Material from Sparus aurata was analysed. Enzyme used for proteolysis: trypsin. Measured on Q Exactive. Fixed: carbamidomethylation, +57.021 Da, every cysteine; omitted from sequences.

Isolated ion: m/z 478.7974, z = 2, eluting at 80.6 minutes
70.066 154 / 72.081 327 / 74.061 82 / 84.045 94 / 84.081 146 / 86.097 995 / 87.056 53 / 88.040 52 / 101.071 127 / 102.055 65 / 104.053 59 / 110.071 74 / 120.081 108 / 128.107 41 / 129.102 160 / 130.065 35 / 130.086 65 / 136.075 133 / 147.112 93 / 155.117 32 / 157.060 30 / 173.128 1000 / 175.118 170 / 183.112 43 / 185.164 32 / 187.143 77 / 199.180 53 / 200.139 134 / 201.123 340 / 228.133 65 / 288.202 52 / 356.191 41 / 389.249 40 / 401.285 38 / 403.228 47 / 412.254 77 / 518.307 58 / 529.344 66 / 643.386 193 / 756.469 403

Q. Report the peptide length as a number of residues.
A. Number of residues: 10.

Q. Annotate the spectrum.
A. 175.118 y1; 288.202 y2; 401.285 y3; 529.344 y5; 756.469 y8; 201.123 b2; 183.112 b2-H2O; 74.061 a1; 173.128 a2; 228.133 int. VAG; 72.081 Imm-V; 86.097 Imm-L/I

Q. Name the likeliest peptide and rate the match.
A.
* TVAGVAGLLR (99%)

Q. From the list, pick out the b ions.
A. b2.

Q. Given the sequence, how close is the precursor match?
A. Compared with the calculated m/z (478.7980), the error amounts to -1.3 ppm.